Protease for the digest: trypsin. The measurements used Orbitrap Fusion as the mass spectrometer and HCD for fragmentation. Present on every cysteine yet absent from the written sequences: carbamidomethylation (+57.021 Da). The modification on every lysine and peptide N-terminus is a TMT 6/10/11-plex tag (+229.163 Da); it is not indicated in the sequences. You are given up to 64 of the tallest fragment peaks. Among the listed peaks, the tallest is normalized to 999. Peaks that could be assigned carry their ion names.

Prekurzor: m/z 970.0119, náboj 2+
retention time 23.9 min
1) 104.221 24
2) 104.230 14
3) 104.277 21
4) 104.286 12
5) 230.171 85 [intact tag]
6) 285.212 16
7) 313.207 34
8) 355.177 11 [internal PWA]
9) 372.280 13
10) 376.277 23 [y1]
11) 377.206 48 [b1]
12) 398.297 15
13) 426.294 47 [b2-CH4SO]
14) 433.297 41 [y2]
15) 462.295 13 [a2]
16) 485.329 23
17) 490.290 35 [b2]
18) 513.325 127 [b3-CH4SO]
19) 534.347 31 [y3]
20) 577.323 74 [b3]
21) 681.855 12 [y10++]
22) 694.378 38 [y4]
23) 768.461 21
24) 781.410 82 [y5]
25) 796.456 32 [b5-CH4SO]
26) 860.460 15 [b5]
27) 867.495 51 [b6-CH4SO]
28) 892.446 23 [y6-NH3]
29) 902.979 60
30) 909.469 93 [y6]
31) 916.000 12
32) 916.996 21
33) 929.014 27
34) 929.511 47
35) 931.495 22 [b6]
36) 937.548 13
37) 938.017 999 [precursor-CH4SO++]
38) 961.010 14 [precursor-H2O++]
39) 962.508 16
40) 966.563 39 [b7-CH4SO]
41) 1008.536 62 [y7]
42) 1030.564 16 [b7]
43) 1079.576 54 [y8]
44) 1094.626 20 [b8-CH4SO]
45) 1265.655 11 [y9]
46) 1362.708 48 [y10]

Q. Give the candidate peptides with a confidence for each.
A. M(+15.99)LSPWAVQSCTGK, probability 99%